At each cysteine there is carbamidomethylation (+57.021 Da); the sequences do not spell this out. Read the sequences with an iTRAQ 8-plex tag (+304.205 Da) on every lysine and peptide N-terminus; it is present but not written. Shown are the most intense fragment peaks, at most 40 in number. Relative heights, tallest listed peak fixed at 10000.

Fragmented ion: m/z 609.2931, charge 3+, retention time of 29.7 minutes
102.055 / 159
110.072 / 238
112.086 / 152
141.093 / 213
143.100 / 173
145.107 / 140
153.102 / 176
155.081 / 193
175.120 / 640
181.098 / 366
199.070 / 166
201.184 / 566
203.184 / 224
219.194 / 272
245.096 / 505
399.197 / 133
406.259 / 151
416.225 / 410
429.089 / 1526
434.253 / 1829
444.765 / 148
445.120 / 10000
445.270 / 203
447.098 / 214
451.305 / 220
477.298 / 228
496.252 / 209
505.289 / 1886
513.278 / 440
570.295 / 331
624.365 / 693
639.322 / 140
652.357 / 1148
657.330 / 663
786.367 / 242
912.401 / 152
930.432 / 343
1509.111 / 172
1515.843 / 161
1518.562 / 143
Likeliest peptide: EAFPM[Oxidation]GSESGPPSGR - 0.99
Calculated mass: 1824.8619 Da
Mass error: -2.4 ppm
Matched intensity: 38%
Stretches of unproven order: P4-M5, G6-S7, P12-G14
Interpreted peaks:
imm E: 102.055
imm R-NH3: 112.086
y1: 175.120
y4-NH3: 399.197
a1: 406.259
y4: 416.225
b1: 434.253
a2: 477.298
y5-NH3: 496.252
b2: 505.289
y5: 513.278
y6: 570.295
a3: 624.365
y7-H2O: 639.322
b3: 652.357
y7: 657.330
y8: 786.367
y10-H2O: 912.401
y10: 930.432

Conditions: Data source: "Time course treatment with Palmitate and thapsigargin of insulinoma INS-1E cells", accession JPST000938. This one is from Rattus rattus. The sample: material: INS-1E insulinoma cells; strain: INS-1E. The protein sample was treated with trypsin for digestion. Data were collected with HCD fragmentation on LTQ Orbitrap Velos.